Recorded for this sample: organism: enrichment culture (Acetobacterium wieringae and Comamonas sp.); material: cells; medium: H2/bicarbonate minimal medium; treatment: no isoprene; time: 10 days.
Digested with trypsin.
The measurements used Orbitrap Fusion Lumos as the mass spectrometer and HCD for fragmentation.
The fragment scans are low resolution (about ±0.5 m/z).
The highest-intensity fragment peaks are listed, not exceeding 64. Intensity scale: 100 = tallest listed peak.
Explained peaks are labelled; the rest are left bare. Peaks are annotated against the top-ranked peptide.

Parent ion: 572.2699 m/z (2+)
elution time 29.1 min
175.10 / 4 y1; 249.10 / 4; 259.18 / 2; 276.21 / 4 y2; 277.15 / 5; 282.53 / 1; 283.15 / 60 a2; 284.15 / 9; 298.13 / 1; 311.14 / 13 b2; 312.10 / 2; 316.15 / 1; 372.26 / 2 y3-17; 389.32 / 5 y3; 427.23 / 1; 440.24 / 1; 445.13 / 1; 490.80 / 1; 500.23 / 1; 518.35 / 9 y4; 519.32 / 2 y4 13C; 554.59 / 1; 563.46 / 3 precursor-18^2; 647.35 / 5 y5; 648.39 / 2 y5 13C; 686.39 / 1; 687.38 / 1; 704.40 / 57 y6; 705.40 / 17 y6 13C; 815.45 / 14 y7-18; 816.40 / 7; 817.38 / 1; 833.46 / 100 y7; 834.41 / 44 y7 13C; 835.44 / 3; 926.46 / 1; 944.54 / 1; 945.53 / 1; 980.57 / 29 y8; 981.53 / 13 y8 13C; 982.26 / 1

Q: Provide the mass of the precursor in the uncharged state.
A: 1142.525 Da; that is (m/z − 1.00728) times 2.

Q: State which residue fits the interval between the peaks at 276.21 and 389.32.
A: The gap comes to 113.11. The residue that fits is leucine or isoleucine (L/I), residue mass 113.08.

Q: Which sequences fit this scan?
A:
1) YFEGEELTR [0.99]

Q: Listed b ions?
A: b2.

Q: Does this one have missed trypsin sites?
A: No, none.

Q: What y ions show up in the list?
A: y1, y2, y3, y4, y5, y6, y7 and y8.

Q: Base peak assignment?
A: m/z 833.46: y7, the last 7 residues (EGEELTR), charge 1+.